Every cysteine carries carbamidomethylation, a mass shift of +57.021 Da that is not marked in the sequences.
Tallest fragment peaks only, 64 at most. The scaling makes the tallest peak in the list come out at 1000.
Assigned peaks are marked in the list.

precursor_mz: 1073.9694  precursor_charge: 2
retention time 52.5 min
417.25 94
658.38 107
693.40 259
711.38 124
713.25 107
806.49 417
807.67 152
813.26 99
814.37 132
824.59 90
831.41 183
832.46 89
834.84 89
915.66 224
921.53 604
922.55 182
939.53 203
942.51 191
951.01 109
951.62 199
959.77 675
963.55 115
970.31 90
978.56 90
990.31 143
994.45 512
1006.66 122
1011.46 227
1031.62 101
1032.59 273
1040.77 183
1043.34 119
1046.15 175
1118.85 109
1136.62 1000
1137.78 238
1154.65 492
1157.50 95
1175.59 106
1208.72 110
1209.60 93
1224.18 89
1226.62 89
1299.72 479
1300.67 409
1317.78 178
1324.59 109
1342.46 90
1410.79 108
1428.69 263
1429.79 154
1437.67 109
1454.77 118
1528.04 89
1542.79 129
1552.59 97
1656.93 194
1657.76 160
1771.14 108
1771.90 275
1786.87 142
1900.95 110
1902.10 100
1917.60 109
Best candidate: not identified

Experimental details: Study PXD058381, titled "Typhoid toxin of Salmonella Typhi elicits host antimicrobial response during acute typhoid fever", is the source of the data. The sample was taken from Homo sapiens. Conditions of this sample: material: blood plasma, immunodepleted of 14 abundant proteins. For digestion, trypsin was used. Recorded with CID fragmentation (instrument: LTQ Orbitrap Elite). Fragment m/z values are accurate only to about 0.5.